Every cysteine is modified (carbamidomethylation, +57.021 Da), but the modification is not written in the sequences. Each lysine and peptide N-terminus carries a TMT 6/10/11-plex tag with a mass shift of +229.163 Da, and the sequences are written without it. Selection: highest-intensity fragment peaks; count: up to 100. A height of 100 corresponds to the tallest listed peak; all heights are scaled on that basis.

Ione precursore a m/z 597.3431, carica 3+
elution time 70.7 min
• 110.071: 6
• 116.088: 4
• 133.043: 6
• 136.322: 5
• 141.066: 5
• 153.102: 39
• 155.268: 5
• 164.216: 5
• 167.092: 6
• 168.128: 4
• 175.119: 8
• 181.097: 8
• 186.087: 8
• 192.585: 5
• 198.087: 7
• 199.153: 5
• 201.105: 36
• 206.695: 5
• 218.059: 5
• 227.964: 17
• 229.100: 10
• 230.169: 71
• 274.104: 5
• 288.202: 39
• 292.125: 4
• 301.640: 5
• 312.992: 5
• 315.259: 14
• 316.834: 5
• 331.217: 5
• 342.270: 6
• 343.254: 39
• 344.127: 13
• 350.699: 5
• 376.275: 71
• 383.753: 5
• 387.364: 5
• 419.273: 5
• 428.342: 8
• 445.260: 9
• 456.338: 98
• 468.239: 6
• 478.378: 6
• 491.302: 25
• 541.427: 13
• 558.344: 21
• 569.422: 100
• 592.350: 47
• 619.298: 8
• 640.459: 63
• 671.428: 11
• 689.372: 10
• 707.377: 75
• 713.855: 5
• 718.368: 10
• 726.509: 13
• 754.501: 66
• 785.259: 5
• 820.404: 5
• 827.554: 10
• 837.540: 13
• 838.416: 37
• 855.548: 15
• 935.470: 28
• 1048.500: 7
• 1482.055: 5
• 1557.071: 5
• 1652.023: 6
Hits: {"ILIANTPMDTDK": 0.99}
Modifications: only the fixed ones
Calculated mass: 1789.0061 Da
Error: +0.8 ppm
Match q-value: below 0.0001
Neutral mass: 1789.007 Da
Order not fixed by the main ion series: none
Assigned peaks: AN internal (186.087); PM-CO internal (201.105); PM internal (229.100); whole tag (230.169); a1 (315.259); b1 (343.254); PMD internal (344.127); y1 (376.275); a2 (428.342); b2 (456.338); y6 2+ (468.239); y2 (491.302); a3 (541.427); b3 (569.422); y3 (592.350); b4 (640.459); y4-H2O (689.372); y4 (707.377); a5 (726.509); b5 (754.501); y5-H2O (820.404); a6 (827.554); b6-H2O (837.540); y5 (838.416); b6 (855.548); y6 (935.470)

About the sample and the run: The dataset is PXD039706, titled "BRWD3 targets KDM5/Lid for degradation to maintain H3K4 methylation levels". Sample from Drosophila melanogaster. Sample conditions: material: embryos; time: 18-24 h after egg laying; extract: anti-HA immunoprecipitation; mixed conditions: BRWD3-HA IP and Oregon-R control IP, 3 replicates each. The peptides come from proteins digested with trypsin. The instrument in this experiment was Orbitrap Fusion; ions were fragmented by HCD.